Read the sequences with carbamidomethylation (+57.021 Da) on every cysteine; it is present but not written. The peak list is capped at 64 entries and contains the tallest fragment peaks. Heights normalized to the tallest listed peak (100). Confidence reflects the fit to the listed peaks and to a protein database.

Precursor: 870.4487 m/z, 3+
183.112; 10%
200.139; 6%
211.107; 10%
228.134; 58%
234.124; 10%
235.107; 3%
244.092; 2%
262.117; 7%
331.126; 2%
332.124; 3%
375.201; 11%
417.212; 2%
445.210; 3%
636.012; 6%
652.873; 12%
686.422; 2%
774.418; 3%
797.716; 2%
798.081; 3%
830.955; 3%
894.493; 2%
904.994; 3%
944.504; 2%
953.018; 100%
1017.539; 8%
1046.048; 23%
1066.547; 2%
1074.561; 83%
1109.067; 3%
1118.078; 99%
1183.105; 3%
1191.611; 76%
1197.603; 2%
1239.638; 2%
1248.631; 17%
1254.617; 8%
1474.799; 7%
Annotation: a_2 200.139; b_2-NH3 211.107; b_2 228.134; int. NF-CO 234.124; int. FS 235.107; int. QD 244.092; int. NF 262.117; int. SGGE 331.126; b_3 375.201; b_4-NH3 445.210; y_10++ 652.873; y_12++ 774.418; y_13++ 830.955; y_15-NH3++ 944.504; y_15++ 953.018; y_16++ 1017.539; y_17++ 1046.048; y_18++ 1074.561; y_19-H2O++ 1109.067; y_19++ 1118.078; y_20-NH3++ 1183.105; y_20++ 1191.611; y_21-H2O++ 1239.638; y_21++ 1248.631
ID: INFSGGEPFLQDRGEYLGK[GG]LVR
Match probability: 0.90
Mods: a diglycine remnant of ubiquitin on K19
Elemental formula: C117H181N33O35
Theoretical neutral mass: 2608.3398 Da
Error: -5.9 ppm
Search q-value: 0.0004
Protein: S-adenosylmethionine-dependent nucleotide dehydratase RSAD2 (Rsad2, Q8CBB9)
Taxon: Mus musculus
Observed mass: 2608.324 Da
Stretches of unproven order: P8-F9, Q11-D12, R13-R22

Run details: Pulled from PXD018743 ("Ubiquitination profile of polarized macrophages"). Sample: Mus musculus. Proteolytic enzyme: trypsin. Spectra were recorded on Q Exactive using HCD fragmentation.